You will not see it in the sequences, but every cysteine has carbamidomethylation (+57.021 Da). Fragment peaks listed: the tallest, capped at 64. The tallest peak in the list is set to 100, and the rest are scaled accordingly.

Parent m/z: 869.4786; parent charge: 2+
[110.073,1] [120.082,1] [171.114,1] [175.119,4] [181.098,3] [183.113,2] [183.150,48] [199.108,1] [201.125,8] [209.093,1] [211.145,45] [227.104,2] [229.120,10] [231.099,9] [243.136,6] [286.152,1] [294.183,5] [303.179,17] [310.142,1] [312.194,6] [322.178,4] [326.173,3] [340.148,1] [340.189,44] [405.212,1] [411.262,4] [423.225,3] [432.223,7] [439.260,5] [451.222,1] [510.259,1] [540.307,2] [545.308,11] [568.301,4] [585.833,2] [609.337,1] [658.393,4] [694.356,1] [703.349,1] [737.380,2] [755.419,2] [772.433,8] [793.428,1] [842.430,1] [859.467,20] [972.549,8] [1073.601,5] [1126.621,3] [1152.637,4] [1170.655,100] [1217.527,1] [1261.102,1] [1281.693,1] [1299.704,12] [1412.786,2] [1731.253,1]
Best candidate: VEPLEPTLSNIIEQR (confident, 99%)
Modified residues: none; Chemical formula: C76H128N20O26; Calculated monoisotopic mass: 1736.9309 Da; Explained intensity: 92%; Backbone bonds with an ion: 13 of 14; Protein match: ATPase GET3 (GET3, O43681); Location: 21-35; Neutral mass: 1736.943 Da
Peak identities:
mz,ion
175.119,y1
303.179,y2
432.223,y3
545.308,y4
658.393,y5
772.433,y6
859.467,y7
972.549,y8
1073.601,y9
1170.655,y10
585.833,y10^2
1299.704,y11
1412.786,y12
755.419,y13^2
229.120,b2
326.173,b3
439.260,b4
568.301,b5
286.152,y2-NH3
1152.637,y10-H2O
1281.693,y11-H2O
201.125,a2
411.262,a4
540.307,a5
171.114,internal PT-CO
181.098,internal PT-H2O
183.150,internal PL-CO
199.108,internal PT
209.093,internal EP-H2O
211.145,internal PL
227.104,internal EP
243.136,internal LE
294.183,internal PTL-H2O
312.194,internal PTL
322.178,internal EPL-H2O
340.189,internal EPL

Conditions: The sample was obtained from Homo sapiens. Fragmentation: HCD.